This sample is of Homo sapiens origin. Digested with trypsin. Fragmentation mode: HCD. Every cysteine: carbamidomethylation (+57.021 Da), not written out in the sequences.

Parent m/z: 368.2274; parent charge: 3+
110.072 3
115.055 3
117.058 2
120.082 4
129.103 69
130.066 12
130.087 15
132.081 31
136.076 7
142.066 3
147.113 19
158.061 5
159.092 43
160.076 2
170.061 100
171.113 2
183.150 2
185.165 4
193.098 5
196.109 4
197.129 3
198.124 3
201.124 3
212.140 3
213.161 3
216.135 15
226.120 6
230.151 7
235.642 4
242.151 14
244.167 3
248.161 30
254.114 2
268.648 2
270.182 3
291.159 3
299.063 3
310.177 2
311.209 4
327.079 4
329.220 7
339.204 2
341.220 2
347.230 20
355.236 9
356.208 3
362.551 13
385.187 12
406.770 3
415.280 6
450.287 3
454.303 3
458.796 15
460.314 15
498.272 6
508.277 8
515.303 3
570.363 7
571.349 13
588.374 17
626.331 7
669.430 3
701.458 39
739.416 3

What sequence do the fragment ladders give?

The precursor appears at m/z 368.2274 with charge 3+; its neutral mass is 1101.660 Da.

y series, read from the C-terminus, starting from water plus a proton (19.018):
y1 147.113: +128.095 = K
y2 248.161: +101.048 = T
y3 347.230: +99.069 = V
y4 460.314: +113.084 = L/I
y5 588.374: +128.060 = Q
y6 701.458: +113.084 = L/I
From the final y ion to the whole peptide (MH+): 401.21 = an unassigned stretch

Putting the steps together: {401.21}LQLVTK. This is not a full sequence. L stands for leucine or isoleucine, which have the same mass.

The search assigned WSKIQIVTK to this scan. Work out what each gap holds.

WSK weighs 401.206, for the gap of 401.21.
Calculated mass 1101.655 Da; observed 1101.660 Da.

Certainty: 99%
Annotation: {"y1-H2O": 129.103, "Imm-W": 159.092, "y6": 701.458, "y2": 248.161, "y3": 347.230, "y1": 147.113, "y5": 588.374, "internal SK": 216.135, "y8²⁺": 458.796, "y1-NH3": 130.087, "y4": 460.314, "internal IQ": 242.151, "prec-NH3³⁺": 362.551, "y5-NH3": 571.349, "b3-NH3": 385.187, "internal IQI": 355.236, "y3-H2O": 329.220, "y2-H2O": 230.151, "y5-H2O": 570.363, "b5-NH3": 626.331, "b4-NH3": 498.272, "y7²⁺": 415.280, "b3-NH3²⁺": 193.098, "internal IV-CO": 185.165, "y8-NH3²⁺": 450.287, "internal IV": 213.161, "internal VT": 201.124, "internal IQIV": 454.303, "internal SK-H2O": 198.124, "b4": 515.303, "b6-NH3": 739.416, "y7-NH3²⁺": 406.770, "internal QIV": 341.220}